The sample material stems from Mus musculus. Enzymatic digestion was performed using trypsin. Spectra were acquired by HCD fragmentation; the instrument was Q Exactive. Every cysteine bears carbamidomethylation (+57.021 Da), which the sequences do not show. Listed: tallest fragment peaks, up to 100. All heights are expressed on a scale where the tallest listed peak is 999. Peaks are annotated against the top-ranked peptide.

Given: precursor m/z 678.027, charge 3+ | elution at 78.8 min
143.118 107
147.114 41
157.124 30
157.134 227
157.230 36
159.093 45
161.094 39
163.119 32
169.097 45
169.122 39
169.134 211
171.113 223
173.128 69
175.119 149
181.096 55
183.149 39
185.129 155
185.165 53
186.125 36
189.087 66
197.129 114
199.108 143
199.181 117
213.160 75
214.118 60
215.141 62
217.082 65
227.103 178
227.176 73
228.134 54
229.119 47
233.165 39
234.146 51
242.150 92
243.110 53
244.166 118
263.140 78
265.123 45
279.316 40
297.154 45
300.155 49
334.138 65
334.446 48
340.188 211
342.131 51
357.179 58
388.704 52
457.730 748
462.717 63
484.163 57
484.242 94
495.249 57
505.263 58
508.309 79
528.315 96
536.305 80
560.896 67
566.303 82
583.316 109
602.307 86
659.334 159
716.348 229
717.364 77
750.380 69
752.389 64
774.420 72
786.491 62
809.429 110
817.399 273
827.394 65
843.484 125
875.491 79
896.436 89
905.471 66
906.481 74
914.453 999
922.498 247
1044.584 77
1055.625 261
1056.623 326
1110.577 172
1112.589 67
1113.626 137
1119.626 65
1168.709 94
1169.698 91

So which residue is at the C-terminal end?
That is arginine (R).

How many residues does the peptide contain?
The peptide is 22 residues long.

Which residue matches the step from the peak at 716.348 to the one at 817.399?
The observed gap, 101.051, agrees with the residue mass of threonine (T), 101.048.

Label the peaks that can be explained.
175.119 -> y1+ +R, 505.263 -> y5+, 602.307 -> y6+ +P, 659.334 -> y7+ +G, 716.348 -> y8+ +G, 817.399 -> y9+ +T, 914.453 -> y10+ +P, 457.730 -> y10++, 1110.577 -> y12+ +PV, 171.113 -> b2+ +GI, 583.316 -> b7+, 809.429 -> b9+ +PE, 922.498 -> b10+ +L, 896.436 -> y10-H2O+, 752.389 -> y16-NH3++, 495.249 -> b6-NH3+, 566.303 -> b7-NH3+, 905.471 -> b10-NH3+, 143.118 -> a2+, 169.097 -> AP internal, 169.134 -> PV-CO internal, 181.096 -> PT-H2O internal, 185.165 -> IV-CO internal, 186.125 -> VN-CO internal, 197.129 -> PV internal, 199.108 -> PT internal, 213.160 -> IV internal, 214.118 -> VN internal, 227.103 -> PE internal, 243.110 -> NGA internal, 297.154 -> GAAP internal, 340.188 -> PEL internal, 536.305 -> PELPV internal, 906.481 -> b10-NH3+ M+1

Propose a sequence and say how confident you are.
GIVNGAAPELPVPTGGPMAGAR [secure, 99%]

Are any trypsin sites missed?
No, none.

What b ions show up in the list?
b2, b7, b9 and b10.